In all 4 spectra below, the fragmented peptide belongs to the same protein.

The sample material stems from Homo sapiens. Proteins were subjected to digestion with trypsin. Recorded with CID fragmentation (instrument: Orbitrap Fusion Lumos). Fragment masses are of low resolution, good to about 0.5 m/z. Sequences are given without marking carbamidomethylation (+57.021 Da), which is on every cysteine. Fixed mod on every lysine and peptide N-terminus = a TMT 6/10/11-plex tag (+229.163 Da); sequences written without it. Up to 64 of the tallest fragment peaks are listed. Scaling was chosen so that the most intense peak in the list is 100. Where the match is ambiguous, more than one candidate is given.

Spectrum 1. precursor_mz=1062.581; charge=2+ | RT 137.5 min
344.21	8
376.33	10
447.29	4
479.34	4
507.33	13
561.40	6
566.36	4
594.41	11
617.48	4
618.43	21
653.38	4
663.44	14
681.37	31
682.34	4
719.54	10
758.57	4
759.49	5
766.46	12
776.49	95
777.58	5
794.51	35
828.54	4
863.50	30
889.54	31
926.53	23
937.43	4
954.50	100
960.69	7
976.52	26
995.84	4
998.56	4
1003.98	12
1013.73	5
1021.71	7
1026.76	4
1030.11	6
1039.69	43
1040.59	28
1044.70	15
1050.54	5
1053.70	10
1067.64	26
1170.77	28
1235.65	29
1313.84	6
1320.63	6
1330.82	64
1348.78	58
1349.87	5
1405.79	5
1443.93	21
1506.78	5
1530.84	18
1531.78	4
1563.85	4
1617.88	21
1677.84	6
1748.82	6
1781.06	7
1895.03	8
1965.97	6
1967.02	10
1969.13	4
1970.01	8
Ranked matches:
1) NYSSICLPAIGTGNAK (prob. 99%)
What each peak is: 344.21 is b1, 376.33 is y1, 447.29 is y2, 479.34 is a2, 507.33 is b2, 561.40 is y3, 566.36 is a3, 594.41 is b3, 618.43 is y4, 653.38 is a4, 663.44 is b4-H2O, 681.37 is b4, 682.34 is b4 isotope, 719.54 is y5, 758.57 is y6-H2O, 759.49 is y6-NH3, 766.46 is a5, 776.49 is y6, 794.51 is b5, 889.54 is y7, 926.53 is a6, 937.43 is b6-NH3, 954.50 is b6, 960.69 is y8, 1039.69 is a7 or y9-H2O, 1050.54 is b7-NH3, 1053.70 is prec-H2O 2+, 1067.64 is b7, 1170.77 is y10, 1235.65 is b9, 1313.84 is y11-NH3, 1330.82 is y11, 1348.78 is b10, 1349.87 is b10 isotope, 1405.79 is b11, 1443.93 is y12, 1506.78 is b12, 1530.84 is y13, 1531.78 is y13 isotope, 1563.85 is b13, 1617.88 is y14, 1677.84 is b14, 1748.82 is b15, 1781.06 is y15

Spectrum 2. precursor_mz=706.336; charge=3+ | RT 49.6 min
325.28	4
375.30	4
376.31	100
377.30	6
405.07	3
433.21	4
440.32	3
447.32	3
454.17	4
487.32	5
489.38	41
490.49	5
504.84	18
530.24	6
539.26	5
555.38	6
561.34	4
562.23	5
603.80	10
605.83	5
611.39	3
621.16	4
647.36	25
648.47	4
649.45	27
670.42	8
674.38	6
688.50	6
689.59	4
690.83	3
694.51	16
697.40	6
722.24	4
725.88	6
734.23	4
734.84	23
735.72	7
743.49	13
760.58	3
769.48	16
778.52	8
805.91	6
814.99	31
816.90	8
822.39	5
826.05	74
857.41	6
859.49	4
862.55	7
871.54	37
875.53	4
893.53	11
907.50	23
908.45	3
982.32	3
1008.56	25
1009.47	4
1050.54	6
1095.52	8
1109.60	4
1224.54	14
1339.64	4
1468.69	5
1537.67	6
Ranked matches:
1) EQCPYTSEDECIK (prob. 99%)
What each peak is: 325.28 is y3 2+, 376.31 is y1, 377.30 is y1 isotope, 447.32 is y5 2+, 487.32 is b2, 489.38 is y2, 490.49 is y2 isotope, 504.84 is b6 2+, 539.26 is b7-H2O 2+, 555.38 is y7 2+, 603.80 is b8-H2O 2+, 605.83 is y8 2+, 647.36 is b3, 648.47 is b3 isotope, 649.45 is y3, 670.42 is b9 2+, 725.88 is b10-H2O 2+, 734.84 is b10 2+, 778.52 is y4, 805.91 is b11-H2O 2+, 814.99 is b11 2+, 862.55 is b12-H2O 2+, 871.54 is b12 2+, 875.53 is y5-H2O, 893.53 is y5, 907.50 is b5, 908.45 is b5 isotope, 1008.56 is b6, 1009.47 is b6 isotope, 1095.52 is b7, 1109.60 is y7, 1224.54 is b8, 1339.64 is b9, 1468.69 is b10

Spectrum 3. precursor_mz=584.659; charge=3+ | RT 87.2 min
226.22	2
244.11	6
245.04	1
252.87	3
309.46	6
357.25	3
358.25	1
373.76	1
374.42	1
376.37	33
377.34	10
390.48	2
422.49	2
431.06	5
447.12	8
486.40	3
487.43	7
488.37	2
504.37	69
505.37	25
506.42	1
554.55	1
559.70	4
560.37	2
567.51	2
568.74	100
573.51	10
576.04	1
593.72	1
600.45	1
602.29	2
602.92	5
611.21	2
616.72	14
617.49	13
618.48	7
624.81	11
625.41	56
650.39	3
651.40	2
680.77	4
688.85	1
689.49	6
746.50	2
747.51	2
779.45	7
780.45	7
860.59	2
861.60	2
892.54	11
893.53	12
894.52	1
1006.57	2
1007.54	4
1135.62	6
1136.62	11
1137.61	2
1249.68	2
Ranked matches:
1) EYQELNELQK (prob. 99%)
What each peak is: 252.87 is y2 2+, 309.46 is y3 2+, 376.37 is y1, 377.34 is y1 isotope, 431.06 is y5 2+, 486.40 is y2-H2O, 504.37 is y2, 505.37 is y2 isotope, 568.74 is b7 2+, 617.49 is y3, 624.81 is b8 2+, 650.39 is b3, 746.50 is y4, 779.45 is b4, 860.59 is y5, 892.54 is b5, 1006.57 is b6, 1135.62 is b7

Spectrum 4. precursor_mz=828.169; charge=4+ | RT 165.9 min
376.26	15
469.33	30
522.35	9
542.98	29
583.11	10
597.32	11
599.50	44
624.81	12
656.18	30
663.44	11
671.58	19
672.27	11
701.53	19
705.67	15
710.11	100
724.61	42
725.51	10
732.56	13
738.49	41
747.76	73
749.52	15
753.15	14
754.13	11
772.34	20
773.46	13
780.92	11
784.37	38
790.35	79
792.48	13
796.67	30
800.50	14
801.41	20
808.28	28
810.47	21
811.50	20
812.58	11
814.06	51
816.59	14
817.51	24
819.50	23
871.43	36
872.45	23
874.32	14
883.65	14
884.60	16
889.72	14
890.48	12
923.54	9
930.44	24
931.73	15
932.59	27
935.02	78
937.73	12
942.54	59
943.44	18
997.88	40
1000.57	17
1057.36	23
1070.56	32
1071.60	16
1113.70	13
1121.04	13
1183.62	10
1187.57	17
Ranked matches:
1) TLQEVHFLLHPSDHENIQAFSDEFAR (prob. 99%)
What each peak is: 376.26 is y3-NH3, 469.33 is b6 2+, 522.35 is y4, 542.98 is b7 2+, 599.50 is b8 2+, 656.18 is b9 2+, 701.53 is b4, 710.11 is b16 3+, 724.61 is b10 2+ or y6, 747.76 is b17 3+, 790.35 is b18 3+, 800.50 is b5, 814.06 is b19 3+, 816.59 is b12 2+, 871.43 is y7, 872.45 is y7 isotope, 874.32 is b13 2+, 883.65 is y15 2+, 937.73 is b6, 942.54 is y8, 943.44 is y8 isotope, 1000.57 is y17 2+, 1057.36 is y18 2+, 1070.56 is y9, 1071.60 is y9 isotope, 1113.70 is y19 2+, 1121.04 is b17 2+, 1183.62 is y10

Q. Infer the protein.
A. Protein mono-ADP-ribosyltransferase PARP14 (PARP14, Q460N5).